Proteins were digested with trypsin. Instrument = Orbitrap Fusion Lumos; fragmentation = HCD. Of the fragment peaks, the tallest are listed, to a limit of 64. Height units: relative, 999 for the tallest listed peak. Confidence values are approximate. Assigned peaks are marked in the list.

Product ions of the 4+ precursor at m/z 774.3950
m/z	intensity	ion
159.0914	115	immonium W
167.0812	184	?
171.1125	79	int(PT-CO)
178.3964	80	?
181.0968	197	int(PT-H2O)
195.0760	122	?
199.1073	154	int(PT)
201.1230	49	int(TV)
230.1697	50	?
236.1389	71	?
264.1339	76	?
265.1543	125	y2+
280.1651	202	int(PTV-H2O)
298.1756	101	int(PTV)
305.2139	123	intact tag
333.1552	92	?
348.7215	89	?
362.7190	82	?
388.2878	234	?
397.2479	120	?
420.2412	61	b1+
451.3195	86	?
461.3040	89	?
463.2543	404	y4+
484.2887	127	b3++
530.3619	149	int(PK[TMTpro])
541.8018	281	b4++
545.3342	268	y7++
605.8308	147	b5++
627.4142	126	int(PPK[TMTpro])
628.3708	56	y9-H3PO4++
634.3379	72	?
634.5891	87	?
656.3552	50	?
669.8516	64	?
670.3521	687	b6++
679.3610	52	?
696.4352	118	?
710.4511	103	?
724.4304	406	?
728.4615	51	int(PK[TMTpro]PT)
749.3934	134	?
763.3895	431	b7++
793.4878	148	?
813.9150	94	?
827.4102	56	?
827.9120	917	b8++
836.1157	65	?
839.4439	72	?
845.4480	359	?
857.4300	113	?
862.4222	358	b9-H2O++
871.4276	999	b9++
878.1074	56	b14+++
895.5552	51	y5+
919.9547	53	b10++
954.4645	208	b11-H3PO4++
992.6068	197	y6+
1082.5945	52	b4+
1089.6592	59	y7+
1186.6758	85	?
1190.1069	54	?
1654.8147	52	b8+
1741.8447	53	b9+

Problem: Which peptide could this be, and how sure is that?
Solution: [TMTpro]-DK[TMTpro]DDQEWESPS[Phospho]PPK[TMTpro]PTVF [confident]

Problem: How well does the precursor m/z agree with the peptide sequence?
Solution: With a calculated m/z of 774.3952, the error comes to -0.3 ppm.

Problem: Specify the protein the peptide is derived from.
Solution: Death-associated protein 1 (DAP, P51397), residues 41 to 58.

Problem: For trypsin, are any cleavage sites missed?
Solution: Count: 1. Location: after K2.

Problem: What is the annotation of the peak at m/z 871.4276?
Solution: m/z 871.4276 is labelled b9++, which refers to the first 9 residues (DKDDQEWES), charge 2+.